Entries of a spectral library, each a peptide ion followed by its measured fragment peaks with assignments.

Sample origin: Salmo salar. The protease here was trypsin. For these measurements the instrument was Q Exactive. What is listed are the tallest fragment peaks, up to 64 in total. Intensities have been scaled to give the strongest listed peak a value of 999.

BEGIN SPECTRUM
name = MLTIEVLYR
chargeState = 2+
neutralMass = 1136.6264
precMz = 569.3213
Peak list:
172.1153 -- 382
175.1188 -- 230 (y1)
187.1439 -- 297 (internal LT-CO)
215.1389 -- 168 (internal LT)
217.1367 -- 974 (a2)
245.1315 -- 248 (b2)
321.1552 -- 115 (y2-NH3)
328.1684 -- 171 (b3-H2O)
331.1972 -- 82
338.1817 -- 128 (y2)
344.1797 -- 116 (internal TIE)
346.1788 -- 126 (b3)
425.2387 -- 33
434.2396 -- 79 (y3-NH3)
443.2499 -- 67 (internal TIEV)
451.2657 -- 139 (y3)
473.2710 -- 72
478.2673 -- 40
533.3098 -- 23 (y4-NH3)
538.3215 -- 27
550.3346 -- 373 (y4)
579.3160 -- 42
591.3495 -- 26
617.3447 -- 21
636.3368 -- 38
661.3636 -- 57 (y5-H2O)
679.3763 -- 707 (y5)
706.3791 -- 45
716.4130 -- 30
735.4012 -- 13
738.3721 -- 12
792.4609 -- 431 (y6)
835.4167 -- 48
849.4844 -- 75
876.4861 -- 35 (y7-NH3)
880.4130 -- 40
893.5079 -- 999 (y7)
903.4952 -- 71
988.5787 -- 63 (y8-H2O)
1005.5179 -- 11
1006.5921 -- 141 (y8)
END SPECTRUM
Certainty: confident, 99%

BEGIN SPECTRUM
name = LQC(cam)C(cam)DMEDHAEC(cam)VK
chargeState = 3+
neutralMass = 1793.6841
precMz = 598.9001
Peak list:
178.0642 -- 556
199.1071 -- 120
204.0799 -- 197
210.0253 -- 999
215.1385 -- 250
242.1492 -- 550 (b2)
246.1794 -- 171 (y2)
272.0684 -- 144
276.0653 -- 277 (internal C(cam)D)
289.1623 -- 138
324.1379 -- 125
343.5313 -- 112
371.2305 -- 218
400.2305 -- 152
406.2120 -- 154 (y3)
436.0944 -- 248 (internal C(cam)C(cam)D)
535.2526 -- 289 (y4)
542.7806 -- 254
555.2003 -- 126
555.8650 -- 130
559.7352 -- 170 (y9²⁺)
606.2901 -- 696 (y5)
616.3216 -- 176
617.2464 -- 244 (y10²⁺)
658.3249 -- 226
743.3443 -- 676 (y6)
777.2730 -- 224 (y12²⁺)
777.7760 -- 259 (y12²⁺ iso1)
857.4507 -- 166
963.4696 -- 211
987.4275 -- 198 (y8)
1005.5565 -- 166
1118.4611 -- 200 (y9)
1148.3306 -- 233
1233.4705 -- 222 (y10)
END SPECTRUM
Certainty: confident, 99%

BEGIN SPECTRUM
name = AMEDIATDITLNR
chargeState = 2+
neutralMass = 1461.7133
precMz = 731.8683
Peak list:
175.0898 -- 188 (a2)
203.0845 -- 189 (b2)
210.0253 -- 818
248.1603 -- 356
272.0880 -- 187
277.1184 -- 251
290.0980 -- 210
312.1548 -- 77
330.0616 -- 100
358.1631 -- 80 (internal EDI)
390.2017 -- 87
392.1440 -- 165
441.0926 -- 80
444.2816 -- 999
447.1556 -- 114 (b4)
488.2320 -- 91
503.2937 -- 98 (y4)
548.1984 -- 77
554.3281 -- 62
555.3150 -- 123
566.2115 -- 115
616.3781 -- 301 (y5)
634.2702 -- 75
661.2805 -- 88
673.3872 -- 187
679.2906 -- 132
692.3369 -- 62
743.3953 -- 23
774.4297 -- 97
831.4573 -- 306
832.4516 -- 323 (y7)
892.4908 -- 363
903.4910 -- 500 (y8)
912.5164 -- 103
928.4785 -- 125
946.4850 -- 234
974.5063 -- 88
1007.5208 -- 75
1016.5735 -- 126 (y9)
1039.5128 -- 66
1057.5117 -- 83
1073.5854 -- 34
1074.5385 -- 60
1131.5952 -- 121 (y10)
1172.6573 -- 33
1177.5599 -- 31
1238.5824 -- 111
1260.6434 -- 80 (y11)
1386.5663 -- 24
END SPECTRUM
Certainty: confident, 99%